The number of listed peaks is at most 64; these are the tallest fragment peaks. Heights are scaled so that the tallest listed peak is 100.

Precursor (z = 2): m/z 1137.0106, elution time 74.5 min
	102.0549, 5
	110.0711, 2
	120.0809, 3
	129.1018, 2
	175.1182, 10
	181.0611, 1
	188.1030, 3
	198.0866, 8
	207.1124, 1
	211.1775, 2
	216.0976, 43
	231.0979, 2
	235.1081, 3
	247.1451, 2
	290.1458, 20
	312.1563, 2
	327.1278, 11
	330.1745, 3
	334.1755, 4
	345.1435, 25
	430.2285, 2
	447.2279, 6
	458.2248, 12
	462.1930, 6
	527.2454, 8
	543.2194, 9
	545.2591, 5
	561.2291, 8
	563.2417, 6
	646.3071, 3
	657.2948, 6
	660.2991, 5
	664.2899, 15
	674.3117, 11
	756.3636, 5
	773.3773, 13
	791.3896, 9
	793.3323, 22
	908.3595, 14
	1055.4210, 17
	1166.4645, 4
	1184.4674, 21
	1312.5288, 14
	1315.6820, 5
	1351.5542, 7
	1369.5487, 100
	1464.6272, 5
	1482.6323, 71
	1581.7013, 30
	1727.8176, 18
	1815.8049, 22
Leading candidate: NTEISFVLGQEFDETTGDDR 0.99
Mods: none; Calculated mass: 2272.0131 Da; Explained intensity: 87%; Bond coverage: 17 of 19; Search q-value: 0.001; Order not fixed by the main ion series: N1-T2, G17-D18
Interpreted peaks: y1 at 175.1182; y2 at 290.1458; y4 at 462.1930; y5 at 563.2417; y6 at 664.2899; y7 at 793.3323; y8 at 908.3595; y9 at 1055.4210; y10 at 1184.4674; y11 at 1312.5288; y12 at 1369.5487; y13 at 1482.6323; y14 at 1581.7013; y16 at 1815.8049; b2 at 216.0976; b3 at 345.1435; b4 at 458.2248; b5 at 545.2591; b7 at 791.3896; y10-H2O at 1166.4645; y13-H2O at 1464.6272; b2-H2O at 198.0866; b3-H2O at 327.1278; b5-H2O at 527.2454; b6-H2O at 674.3117; b7-H2O at 773.3773; a2 at 188.1030; a4 at 430.2285; internal SF-CO at 207.1124; internal TE at 231.0979; internal SF at 235.1081; internal FV at 247.1451; internal SFV at 334.1755; imm. E at 102.0549; imm. F at 120.0809

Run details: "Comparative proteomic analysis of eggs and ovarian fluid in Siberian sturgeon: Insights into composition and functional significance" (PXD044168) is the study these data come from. The sample under study is from Acipenser baerii. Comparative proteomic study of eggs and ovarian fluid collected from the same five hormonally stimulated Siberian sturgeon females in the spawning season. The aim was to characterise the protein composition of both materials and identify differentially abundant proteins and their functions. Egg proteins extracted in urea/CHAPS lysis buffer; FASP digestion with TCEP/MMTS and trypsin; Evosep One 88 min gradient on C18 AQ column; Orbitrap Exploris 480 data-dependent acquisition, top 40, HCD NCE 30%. Digestion protease: trypsin. The spectra were recorded on Orbitrap Exploris 480.